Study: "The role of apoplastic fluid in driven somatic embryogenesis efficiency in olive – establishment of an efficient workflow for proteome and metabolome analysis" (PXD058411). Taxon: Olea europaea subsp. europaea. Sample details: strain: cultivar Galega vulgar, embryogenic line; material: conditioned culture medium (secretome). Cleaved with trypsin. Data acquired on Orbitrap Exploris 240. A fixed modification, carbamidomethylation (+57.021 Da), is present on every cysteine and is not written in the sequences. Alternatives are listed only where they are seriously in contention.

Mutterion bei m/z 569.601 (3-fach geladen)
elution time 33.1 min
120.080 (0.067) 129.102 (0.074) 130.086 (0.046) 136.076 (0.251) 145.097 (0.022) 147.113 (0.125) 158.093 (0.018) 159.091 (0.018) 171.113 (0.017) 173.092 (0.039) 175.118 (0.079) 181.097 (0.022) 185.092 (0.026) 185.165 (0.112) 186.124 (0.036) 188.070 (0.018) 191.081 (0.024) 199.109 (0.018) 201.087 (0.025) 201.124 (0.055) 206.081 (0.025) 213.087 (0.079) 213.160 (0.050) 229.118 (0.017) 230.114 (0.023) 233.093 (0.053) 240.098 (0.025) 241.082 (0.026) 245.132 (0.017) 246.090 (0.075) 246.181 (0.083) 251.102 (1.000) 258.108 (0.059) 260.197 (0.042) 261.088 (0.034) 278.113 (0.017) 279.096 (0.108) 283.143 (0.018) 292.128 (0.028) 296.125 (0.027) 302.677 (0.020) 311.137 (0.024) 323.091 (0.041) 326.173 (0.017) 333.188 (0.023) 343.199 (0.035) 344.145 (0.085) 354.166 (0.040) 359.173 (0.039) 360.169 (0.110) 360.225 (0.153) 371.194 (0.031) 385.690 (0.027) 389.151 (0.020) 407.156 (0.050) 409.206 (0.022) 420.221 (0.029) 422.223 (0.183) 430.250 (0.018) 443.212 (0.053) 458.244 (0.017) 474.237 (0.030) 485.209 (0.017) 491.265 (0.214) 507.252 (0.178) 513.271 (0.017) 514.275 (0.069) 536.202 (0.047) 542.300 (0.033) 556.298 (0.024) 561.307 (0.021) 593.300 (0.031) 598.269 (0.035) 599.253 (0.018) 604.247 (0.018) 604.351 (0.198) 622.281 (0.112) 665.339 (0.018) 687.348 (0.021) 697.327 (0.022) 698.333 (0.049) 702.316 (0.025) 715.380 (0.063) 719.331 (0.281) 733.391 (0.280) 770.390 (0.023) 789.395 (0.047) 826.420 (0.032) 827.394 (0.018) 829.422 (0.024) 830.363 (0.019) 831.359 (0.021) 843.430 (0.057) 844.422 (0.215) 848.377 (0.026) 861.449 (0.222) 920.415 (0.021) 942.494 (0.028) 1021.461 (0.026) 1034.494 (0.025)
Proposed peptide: VIDDLMTAEPDSSSAR (99%)
Modifications: none
Monoisotopic mass: 1705.7829 Da
Bonds covered: 10 of 15
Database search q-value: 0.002
Species: Olea europaea
Precursor neutral mass: 1705.781 Da
Stretches of unproven order: V1-I2, M6-A8, S14-A15
Matched peaks:
158.093  y1-NH3
175.118  y1
185.165  a2
213.160  b2
333.188  y3
360.169  y7(2+)
420.221  y4
443.212  b4
507.252  y5
556.298  b5
622.281  y6
719.331  y7
830.363  y8-H2O
848.377  y8